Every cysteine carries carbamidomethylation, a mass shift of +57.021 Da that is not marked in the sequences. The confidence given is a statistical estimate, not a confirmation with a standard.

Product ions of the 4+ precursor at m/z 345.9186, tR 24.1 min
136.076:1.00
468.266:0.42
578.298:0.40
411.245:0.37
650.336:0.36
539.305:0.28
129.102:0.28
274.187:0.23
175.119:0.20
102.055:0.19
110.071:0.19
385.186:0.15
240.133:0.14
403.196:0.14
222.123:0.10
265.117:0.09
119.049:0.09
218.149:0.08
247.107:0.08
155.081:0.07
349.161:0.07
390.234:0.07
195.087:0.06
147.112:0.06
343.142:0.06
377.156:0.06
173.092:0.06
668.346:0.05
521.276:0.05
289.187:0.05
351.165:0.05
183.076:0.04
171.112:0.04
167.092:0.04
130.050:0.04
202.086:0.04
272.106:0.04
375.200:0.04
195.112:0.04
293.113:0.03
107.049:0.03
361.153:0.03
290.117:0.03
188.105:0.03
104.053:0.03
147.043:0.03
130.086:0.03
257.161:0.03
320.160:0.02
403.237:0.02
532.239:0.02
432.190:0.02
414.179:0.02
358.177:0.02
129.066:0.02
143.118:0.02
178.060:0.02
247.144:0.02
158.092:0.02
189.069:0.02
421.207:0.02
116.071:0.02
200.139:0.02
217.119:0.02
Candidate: EKYEYEAGHVR
How sure: secure
Explained intensity: 61% | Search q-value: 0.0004 | From protein: Rhodanese domain-containing protein (HMPREF9195_00704, A0AA87TFB9) | Observed mass: 1379.645 Da | Order not fixed by the main ion series: E1-Y3, E4-Y5
Interpreted peaks: 102.06 a1; 110.07 imm(H); 129.07 internal-AG; 136.08 imm(Y); 158.09 y1-NH3; 167.09 internal-GH-CO; 175.12 y1; 195.09 internal-GH; 240.13 b2-H2O; 257.16 y2-NH3; 265.12 internal-YE-CO; 274.19 y2; 293.11 internal-YE; 403.20 b3-H2O; 411.25 y3; 421.21 b3; 468.27 y4; 532.24 b4-H2O; 539.31 y5; 650.34 y6-H2O; 668.35 y6
Likely interfering peptide: IGMTAAK, 2+, precursor 346.19. Ions: 147.11 y1; 171.11 b2; 218.15 y2; 289.19 y3; 390.23 y4; 521.28 y5; 578.30 y6

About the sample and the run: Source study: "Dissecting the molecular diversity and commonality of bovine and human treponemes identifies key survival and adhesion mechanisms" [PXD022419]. Recorded for this sample: material: cell pellet. The digestion used trypsin. Spectra from Q Exactive.